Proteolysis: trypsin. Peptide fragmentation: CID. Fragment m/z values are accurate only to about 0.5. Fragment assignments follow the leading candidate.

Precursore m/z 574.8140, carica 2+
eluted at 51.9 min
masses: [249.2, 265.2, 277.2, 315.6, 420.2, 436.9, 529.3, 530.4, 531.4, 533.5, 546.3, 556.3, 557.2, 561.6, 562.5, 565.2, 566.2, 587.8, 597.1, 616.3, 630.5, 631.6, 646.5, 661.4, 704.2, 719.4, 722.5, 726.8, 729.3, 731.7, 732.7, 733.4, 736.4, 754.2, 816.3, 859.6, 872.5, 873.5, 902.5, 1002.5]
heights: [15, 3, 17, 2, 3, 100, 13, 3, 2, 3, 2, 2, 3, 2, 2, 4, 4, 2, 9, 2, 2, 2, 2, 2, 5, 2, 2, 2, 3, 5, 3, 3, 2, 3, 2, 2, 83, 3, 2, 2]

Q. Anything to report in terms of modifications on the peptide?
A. None to report.

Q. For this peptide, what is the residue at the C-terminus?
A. K, that is, lysine.

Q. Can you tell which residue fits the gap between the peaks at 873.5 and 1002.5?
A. A difference of 129.0 is observed; it matches glutamate (E), residue mass 129.0.

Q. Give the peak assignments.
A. y4 at 420.2 | y6 at 646.5 | y8 at 872.5 | y8++ at 436.9 | b2 at 277.2 | b5 at 616.3 | b8 at 873.5 | b9 at 1002.5 | a2 at 249.2

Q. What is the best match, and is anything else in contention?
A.
* YLPELISGEK, probability 99%